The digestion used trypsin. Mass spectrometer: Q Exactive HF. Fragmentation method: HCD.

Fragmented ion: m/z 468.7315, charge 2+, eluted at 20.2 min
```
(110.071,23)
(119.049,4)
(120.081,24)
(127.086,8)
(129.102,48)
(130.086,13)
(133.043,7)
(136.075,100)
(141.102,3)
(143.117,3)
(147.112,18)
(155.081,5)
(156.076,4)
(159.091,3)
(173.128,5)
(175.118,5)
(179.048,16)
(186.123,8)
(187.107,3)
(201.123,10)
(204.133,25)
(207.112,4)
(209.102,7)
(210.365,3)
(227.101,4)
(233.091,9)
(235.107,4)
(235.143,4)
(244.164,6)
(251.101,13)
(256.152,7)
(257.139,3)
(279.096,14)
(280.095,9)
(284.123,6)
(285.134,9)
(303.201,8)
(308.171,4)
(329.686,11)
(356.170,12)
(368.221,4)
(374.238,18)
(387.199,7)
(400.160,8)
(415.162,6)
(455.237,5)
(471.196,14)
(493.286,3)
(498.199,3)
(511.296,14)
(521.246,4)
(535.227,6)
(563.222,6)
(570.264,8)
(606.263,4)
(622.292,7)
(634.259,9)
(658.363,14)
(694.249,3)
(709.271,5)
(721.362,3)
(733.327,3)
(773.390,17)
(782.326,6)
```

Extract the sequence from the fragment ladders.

The precursor ion (m/z 468.7315, charge 2+) has a neutral mass of 935.448 Da.

y ions read from the C-terminal end; the starting point is water plus a proton (19.018):
y1 147.112: +128.094 = K
y2 204.133: +57.021 = G
y3 303.201: +99.068 = V
y4 374.238: +71.037 = A
y5 511.296: +137.058 = H
y6 658.363: +147.067 = F
y7 773.390: +115.027 = D
MH+ exceeds the last y ion by 163.07, corresponding to Y

Starting from a proton (1.007), the b series reads from the N-terminus:
b2 279.096: +278.089 = a gap, perhaps D + Y, or M + M(+15.99)
b4 563.222: +284.126 = a gap, perhaps F + H
b5 634.259: +71.037 = A
b6 733.327: +99.068 = V
The whole peptide (MH+ - H2O) lies 185.12 above the last b ion, matching a gap, perhaps G + K

Peptide matched to the spectrum: YDFHAVGK, computed mass 935.450 Da.

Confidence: 99%
Peak identities:
147.112: y(1)
204.133: y(2)
303.201: y(3)
374.238: y(4)
511.296: y(5)
256.152: y(5)++
658.363: y(6)
329.686: y(6)++
773.390: y(7)
387.199: y(7)++
279.096: b(2)
563.222: b(4)
634.259: b(5)
733.327: b(6)
129.102: y(1)-H2O
130.086: y(1)-NH3
186.123: y(2)-H2O
187.107: y(2)-NH3
251.101: a(2)
535.227: a(4)
606.263: a(5)
209.102: internal-HA
257.139: internal-FH-CO
285.134: internal-FH
308.171: internal-HAV
356.170: internal-FHA
400.160: internal-DFH
455.237: internal-FHAV
471.196: internal-DFHA
110.071: immonium H
120.081: immonium F
136.075: immonium Y